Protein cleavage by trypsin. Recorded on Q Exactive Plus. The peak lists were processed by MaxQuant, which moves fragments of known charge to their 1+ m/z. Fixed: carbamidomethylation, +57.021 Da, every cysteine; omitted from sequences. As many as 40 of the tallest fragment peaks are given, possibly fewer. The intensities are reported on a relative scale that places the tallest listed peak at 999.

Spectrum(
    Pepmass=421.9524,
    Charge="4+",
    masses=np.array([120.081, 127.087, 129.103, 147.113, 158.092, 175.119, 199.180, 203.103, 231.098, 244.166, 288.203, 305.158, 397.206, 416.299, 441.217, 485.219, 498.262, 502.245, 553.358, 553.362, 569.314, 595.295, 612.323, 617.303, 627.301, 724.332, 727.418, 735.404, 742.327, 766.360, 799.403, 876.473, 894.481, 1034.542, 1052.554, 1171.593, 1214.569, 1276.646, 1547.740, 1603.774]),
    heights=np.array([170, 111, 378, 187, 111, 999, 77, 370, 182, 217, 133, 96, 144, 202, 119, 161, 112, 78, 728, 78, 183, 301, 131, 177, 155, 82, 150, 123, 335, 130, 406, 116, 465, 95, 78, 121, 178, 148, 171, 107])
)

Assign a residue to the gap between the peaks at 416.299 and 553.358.
Peak-to-peak difference 137.059; matches histidine (H), residue mass 137.059.

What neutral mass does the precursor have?
The neutral mass is 1683.780 Da, from (m/z − 1.00728) × 4.

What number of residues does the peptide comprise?
14 residues long.

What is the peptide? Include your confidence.
M(+15.99)NFSHGTPEDHKLR [very high]

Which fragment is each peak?
175.119 → y1
288.203 → y2
416.299 → y3
553.358 → y4
894.481 → y7
1052.554 → y9
397.206 → y10+++
1276.646 → y11
158.092 → y1-NH3
876.473 → y7-H2O
1034.542 → y9-H2O
1171.593 → y10-H2O
120.081 → Imm-F